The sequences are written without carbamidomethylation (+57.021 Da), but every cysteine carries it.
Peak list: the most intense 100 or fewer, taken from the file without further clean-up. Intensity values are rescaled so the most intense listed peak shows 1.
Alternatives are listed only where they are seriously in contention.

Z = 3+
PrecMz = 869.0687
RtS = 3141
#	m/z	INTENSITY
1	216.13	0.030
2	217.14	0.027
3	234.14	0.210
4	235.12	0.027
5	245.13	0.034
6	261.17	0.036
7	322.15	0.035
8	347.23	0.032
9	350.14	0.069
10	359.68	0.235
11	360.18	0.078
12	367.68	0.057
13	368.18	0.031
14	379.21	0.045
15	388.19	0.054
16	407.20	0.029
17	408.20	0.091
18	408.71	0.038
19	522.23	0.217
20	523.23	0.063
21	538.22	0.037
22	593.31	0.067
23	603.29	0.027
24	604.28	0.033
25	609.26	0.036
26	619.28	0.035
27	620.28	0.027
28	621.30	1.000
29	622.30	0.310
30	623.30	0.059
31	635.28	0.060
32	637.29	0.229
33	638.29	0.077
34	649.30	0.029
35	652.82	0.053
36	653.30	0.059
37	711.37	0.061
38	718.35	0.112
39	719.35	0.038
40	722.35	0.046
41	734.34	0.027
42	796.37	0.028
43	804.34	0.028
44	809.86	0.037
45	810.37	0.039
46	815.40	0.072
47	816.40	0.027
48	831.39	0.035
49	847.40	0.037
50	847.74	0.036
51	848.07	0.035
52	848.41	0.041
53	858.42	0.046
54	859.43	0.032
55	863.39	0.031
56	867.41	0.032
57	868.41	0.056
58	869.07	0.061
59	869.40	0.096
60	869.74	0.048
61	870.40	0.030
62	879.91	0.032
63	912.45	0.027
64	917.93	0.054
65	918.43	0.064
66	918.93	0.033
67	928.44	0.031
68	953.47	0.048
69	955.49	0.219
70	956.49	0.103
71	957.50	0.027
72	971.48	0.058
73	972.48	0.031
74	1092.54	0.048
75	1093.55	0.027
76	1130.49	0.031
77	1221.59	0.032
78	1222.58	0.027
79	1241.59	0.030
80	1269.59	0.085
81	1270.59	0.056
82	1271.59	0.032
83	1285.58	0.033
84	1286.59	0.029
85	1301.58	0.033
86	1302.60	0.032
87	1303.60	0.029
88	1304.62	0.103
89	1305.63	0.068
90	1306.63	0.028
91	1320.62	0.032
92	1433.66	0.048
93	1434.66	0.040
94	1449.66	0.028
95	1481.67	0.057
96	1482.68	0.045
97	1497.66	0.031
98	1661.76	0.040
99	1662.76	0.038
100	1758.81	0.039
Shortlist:
1) RSYDVPPPP[+15.9949]M[+15.9949]EPDHPFYSNISK - 0.35
2) RSYDVPPP[+15.9949]PM[+15.9949]EPDHPFYSNISK - 0.15
3) RSYDVPP[+15.9949]PPM[+15.9949]EPDHPFYSNISK - 0.10
4) RSYDVPPPPM[+15.9949]EP[+15.9949]DHPFYSNISK - 0.05
5) another sequence or form - 0.35
Neutral mass: 2604.184 Da
Identified fragments, taking the likeliest candidate: 621.30 [b5]; 622.30 [b5 isotope]; 359.68 [b6²⁺]; 955.49 [y8]; 522.23 [b4]; 234.14 [y2]; 718.35 [b6]; 1304.62 [y11]; 956.49 [y8 isotope]; 869.40 [p³⁺ isotope]; 408.20 [b7²⁺]; 360.18 [b6²⁺ isotope]; 815.40 [b7]; 350.14 [int PDH]; 1305.63 [y11 isotope]; 593.31 [a5]; 523.23 [b4 isotope]; 711.37 [y6]; 869.07 [p³⁺]; 623.30 [b5 2nd isotope]; 652.82 [y11²⁺]; 1433.66 [y12]; 1092.54 [y9]; 869.74 [p³⁺ 2nd isotope]; 722.35 [int PFYSNI]; 379.21 [a3]; 848.41 [p-CH4SO³⁺ 2nd isotope]; 1434.66 [y12 isotope]; 719.35 [b6 isotope]; 408.71 [b7²⁺ isotope]; 847.74 [p-CH4SO³⁺]; 609.26 [int PFYSN]; 848.07 [p-CH4SO³⁺ isotope]; 245.13 [int PF]; 1301.58 [b11]; 604.28 [b5-NH3]; 347.23 [y3]; 863.39 [p-NH3³⁺]; 216.13 [y2-H2O]; 407.20 [b3]; 1449.66 [b13-CH4SO]; 1306.63 [y11 2nd isotope]; 957.50 [y8 2nd isotope]; 816.40 [b7 isotope]; 217.14 [int PF-CO]; 603.29 [b5-H2O]; 235.12 [int HP]; 912.45 [b8]; 1093.55 [y9 isotope]

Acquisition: Species sampled: Homo sapiens. Recorded for this sample: strain: A549; material: cells; extract: PGAM1 immunoprecipitate, in-gel digest. Proteolysis: trypsin. Fragmentation by HCD; spectra measured on Q Exactive HF.